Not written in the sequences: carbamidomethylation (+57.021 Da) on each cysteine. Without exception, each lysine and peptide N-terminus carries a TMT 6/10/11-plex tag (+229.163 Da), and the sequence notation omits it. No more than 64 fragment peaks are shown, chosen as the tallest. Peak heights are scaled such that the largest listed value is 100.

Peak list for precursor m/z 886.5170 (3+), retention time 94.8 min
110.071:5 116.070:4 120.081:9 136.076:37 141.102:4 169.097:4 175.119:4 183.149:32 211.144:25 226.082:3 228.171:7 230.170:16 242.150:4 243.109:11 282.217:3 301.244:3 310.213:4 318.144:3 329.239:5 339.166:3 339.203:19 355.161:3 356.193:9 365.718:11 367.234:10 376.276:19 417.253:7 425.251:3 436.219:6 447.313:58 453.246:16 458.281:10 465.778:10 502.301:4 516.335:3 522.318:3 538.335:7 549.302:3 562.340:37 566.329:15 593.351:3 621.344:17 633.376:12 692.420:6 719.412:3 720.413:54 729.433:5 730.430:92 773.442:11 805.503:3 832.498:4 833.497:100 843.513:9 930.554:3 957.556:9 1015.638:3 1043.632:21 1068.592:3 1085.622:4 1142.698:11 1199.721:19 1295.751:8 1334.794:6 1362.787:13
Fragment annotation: Y immonium 136.08; internal PA-28 141.10; internal PA 169.10; internal LP-28 183.15; internal LP 211.14; tag ion 230.17; internal LQ 242.15; internal QN 243.11; a1 301.24; internal VLP 310.21; internal GYP 318.14; b1 329.24; internal PLQ 339.20; internal PAN[Deamidated]A 355.16; internal LQN 356.19; y5(2+) 365.72; internal PLVG 367.23; y1 376.28; y2 447.31; internal PLQN 453.25; b2 458.28; y3 562.34; internal PLQNL 566.33; a3 593.35; b3 621.34; y4 633.38; a4 692.42; b4 720.41; y5 730.43; a5 805.50; b5 833.50; y6 843.51; b6 930.55; y7 957.56; a7 1015.64; b7 1043.63; y8-17 1068.59; y8 1085.62; b8 1142.70; b9 1199.72; y10 1295.75; a10 1334.79; b10 1362.79
Interpretation: VEYVLPLVGYPLQNLPAN[Deamidated]AK 0.99
Modified residues: deamidation on N18
Theoretical neutral mass: 2656.5246 Da
Explained intensity: 87%
Cleavages seen: 18 of 19
Source protein: NAD(P)H-quinone oxidoreductase subunit N (ndhN, Q31L05)
Location: 85-104
Taxon: Synechococcus elongatus

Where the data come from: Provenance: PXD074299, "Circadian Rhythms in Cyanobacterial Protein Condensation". The sample was sourced from Synechococcus elongatus PCC 7942 = FACHB-805. Sample details: strain: PCC 7942; time: dawn; extract: soluble supernatant fraction. The protein sample was treated with trypsin for digestion. Instrument used: Orbitrap Fusion Lumos. Fragmentation used: HCD.